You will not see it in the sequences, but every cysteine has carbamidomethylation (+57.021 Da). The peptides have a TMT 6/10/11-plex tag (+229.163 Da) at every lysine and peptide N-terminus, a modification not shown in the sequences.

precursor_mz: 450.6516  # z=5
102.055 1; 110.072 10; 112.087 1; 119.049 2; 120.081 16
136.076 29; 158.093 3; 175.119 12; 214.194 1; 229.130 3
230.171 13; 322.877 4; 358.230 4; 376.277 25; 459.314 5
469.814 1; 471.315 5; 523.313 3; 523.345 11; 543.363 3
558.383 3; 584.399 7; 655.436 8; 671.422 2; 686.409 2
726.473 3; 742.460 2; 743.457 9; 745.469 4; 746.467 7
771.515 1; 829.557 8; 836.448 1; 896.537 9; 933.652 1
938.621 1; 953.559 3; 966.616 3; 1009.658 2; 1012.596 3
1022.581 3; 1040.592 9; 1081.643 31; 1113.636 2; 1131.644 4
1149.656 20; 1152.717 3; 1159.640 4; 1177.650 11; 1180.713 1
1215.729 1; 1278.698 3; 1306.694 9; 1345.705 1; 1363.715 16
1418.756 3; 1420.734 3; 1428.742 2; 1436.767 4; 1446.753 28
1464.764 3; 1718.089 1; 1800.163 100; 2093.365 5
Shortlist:
1. GKHDGSHEGTVYFK: 99%
PTMs: only the fixed ones
Elemental formula: C93[13C]12H160N23[15N]3O28
Mass error: +0.3 ppm
Backbone bonds with an ion: 10 of 13
Species: Homo sapiens
Observed mass: 2248.222 Da
Stretches of unproven order: G1-D4
Marked peaks:
102.055	imm E
110.072	imm H
120.081	imm F
136.076	imm Y
230.171	intact tag
376.277	y1
523.345	y2
686.409	y3
896.537	b4
953.559	b5
1012.596	a6
1022.581	b6-H2O
1040.592	b6
1149.656	a7
1159.640	b7-H2O
1177.650	b7
1278.698	a8
1306.694	b8
1345.705	b9-H2O
1363.715	b9
1436.767	a10
1446.753	b10-H2O
1464.764	b10

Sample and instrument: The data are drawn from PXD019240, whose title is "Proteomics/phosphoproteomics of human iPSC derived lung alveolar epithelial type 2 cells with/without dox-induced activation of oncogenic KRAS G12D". This one is from Homo sapiens. Conditions of this sample: strain: iPSC line with NKX2-1 GFP and SFTPC tdTomato reporters; material: iPSC-derived alveolar epithelial type 2 cells; genotype: doxycycline-inducible KRAS G12D in AAVS1; extract: whole proteome; tmt mix: doxycycline vs vehicle. Digested with trypsin. Instrument = Q Exactive HF-X. The peak lists were processed by MaxQuant, which moves fragments of known charge to their 1+ m/z.